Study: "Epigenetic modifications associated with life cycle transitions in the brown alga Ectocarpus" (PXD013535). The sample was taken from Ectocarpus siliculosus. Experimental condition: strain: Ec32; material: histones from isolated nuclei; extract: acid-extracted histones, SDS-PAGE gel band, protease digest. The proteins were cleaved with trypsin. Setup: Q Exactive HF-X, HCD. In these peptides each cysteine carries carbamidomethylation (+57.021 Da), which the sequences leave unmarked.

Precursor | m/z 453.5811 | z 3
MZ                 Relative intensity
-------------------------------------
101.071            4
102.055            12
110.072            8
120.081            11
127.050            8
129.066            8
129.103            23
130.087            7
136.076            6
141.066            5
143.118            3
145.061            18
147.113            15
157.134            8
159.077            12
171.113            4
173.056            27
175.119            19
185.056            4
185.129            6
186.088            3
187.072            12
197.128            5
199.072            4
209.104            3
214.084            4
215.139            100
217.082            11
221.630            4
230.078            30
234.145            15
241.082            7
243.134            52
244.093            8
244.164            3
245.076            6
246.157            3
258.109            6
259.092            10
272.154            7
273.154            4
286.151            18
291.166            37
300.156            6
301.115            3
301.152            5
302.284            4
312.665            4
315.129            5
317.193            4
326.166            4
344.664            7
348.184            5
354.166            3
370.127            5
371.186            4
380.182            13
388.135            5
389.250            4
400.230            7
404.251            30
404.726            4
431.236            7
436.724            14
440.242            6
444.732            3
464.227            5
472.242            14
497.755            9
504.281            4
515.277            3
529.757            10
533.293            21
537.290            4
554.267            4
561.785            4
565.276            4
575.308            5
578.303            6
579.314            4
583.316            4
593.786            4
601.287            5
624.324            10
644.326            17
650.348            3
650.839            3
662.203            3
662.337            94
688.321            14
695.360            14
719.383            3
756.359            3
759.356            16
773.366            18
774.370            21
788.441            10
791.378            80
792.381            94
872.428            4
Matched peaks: 102.055: imm(E); 120.081: imm(F); 175.119: y1; 221.630: b3 2+; 246.157: y2; 286.151: b4 2+; 326.166: b5-NH3 2+; 431.236: y4; 554.267: b4-NH3; 578.303: y5; 788.441: y7
Shortlist:
- RREQ(+0.98)PLFANAR [0.50]
Neutral mass: 1357.721 Da